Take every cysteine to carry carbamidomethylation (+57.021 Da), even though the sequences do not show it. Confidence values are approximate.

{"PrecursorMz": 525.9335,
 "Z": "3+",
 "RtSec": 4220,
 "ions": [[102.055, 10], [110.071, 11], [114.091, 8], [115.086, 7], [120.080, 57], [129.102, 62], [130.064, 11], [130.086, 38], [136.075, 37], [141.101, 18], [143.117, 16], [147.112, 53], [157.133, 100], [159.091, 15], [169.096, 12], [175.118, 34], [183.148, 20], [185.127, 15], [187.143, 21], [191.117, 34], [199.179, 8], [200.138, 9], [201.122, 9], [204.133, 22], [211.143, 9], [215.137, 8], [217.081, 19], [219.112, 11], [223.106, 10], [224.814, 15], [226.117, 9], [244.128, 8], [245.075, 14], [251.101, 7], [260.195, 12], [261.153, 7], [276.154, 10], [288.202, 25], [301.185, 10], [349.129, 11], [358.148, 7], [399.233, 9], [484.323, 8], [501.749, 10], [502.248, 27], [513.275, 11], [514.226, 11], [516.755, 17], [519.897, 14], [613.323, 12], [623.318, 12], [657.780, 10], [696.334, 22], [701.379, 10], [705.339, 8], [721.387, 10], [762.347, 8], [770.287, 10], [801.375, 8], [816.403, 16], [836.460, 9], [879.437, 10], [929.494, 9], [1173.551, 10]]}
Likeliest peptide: AIAFDEIDKAPEEK
Chance of being right: 0.99
Mods: none
Monoisotopic mass: 1574.7828 Da
Precursor mass error: -2.6 ppm
Neutral mass: 1574.779 Da
Assigned peaks: a2 = 157.13 | y1-H2O = 129.10 | immonium F = 120.08 | y1 = 147.11 | y1-NH3 = 130.09 | y4 = 502.25 | y12++ = 696.33 | y7 = 816.40 | b2 = 185.13 | y6 = 701.38 | y10 = 1173.55 | immonium E = 102.06 | y2 = 276.15 | y8 = 929.49

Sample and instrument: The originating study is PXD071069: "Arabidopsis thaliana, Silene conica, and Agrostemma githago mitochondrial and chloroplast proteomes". The sample: organism: Arabidopsis thaliana; strain: Col-0; material: purified chloroplasts from rosette leaves; time: about 9 weeks after sowing; medium: potting mix, short day (10 h light); extract: PreOmics iST lysis, S-trap tryptic digest. The proteins had been digested by trypsin. Setup: Q Exactive HF, HCD.